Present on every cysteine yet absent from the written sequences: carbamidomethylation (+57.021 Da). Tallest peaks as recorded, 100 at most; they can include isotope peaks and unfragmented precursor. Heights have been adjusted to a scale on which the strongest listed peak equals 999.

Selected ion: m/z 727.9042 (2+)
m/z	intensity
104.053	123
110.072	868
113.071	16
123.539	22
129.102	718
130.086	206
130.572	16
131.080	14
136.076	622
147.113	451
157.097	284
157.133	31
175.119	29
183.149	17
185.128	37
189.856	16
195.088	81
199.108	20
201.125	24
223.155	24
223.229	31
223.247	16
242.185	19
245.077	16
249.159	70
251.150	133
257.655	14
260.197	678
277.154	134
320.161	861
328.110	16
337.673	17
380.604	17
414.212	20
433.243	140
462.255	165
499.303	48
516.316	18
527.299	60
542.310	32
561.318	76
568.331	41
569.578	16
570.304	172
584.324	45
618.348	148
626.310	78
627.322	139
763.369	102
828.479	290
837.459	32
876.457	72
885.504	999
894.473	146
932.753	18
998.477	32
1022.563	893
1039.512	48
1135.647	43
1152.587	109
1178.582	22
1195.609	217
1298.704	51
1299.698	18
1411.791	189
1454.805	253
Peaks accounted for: 147.113 y1 +K, 260.197 y2 +L, 462.255 y4 +SD, 561.318 y5 +V, 618.348 y6 +G, 828.479 y8 +PI, 885.504 y9 +G, 1022.563 y10 +H, 1135.647 y11 +L, 568.331 y11++, 1298.704 y12 +Y, 157.097 b1 +[Carbamyl]-I, 320.161 b2 +Y, 433.243 b3 +L, 570.304 b4 +H, 627.322 b5 +G, 837.459 b7 +PI, 894.473 b8 +G, 1195.609 b11 +VSD, 130.086 y1-NH3, 242.185 y2-H2O, 129.102 a1, 542.310 a4, 1454.805 p, 195.088 int HG, 223.155 int LH-CO, 249.159 int YL-CO, 251.150 int LH, 277.154 int YL, 414.212 int YLH, 110.072 imm H, 136.076 imm Y, 1299.698 y12 13C
Peptide call: [Carbamyl]-IYLHGPIGVSDLK, probable, 90%
Calculated monoisotopic mass: 1453.7929 Da; Mass error: +0.6 ppm; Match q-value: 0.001; Organism: Nitrososphaera viennensis

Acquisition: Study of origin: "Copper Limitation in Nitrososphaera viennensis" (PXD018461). Origin (species): Nitrososphaera viennensis EN76. Sample conditions: strain: EN76; material: cells; treatment: copper limitation (TETA chelator); time: 13 days; extract: TRIzol protein extract. Proteolysis was carried out with trypsin. The instrument used was Q Exactive Plus. These are deconvoluted peaks, so an ion of higher charge, the precursor included, can appear at its 1+ m/z.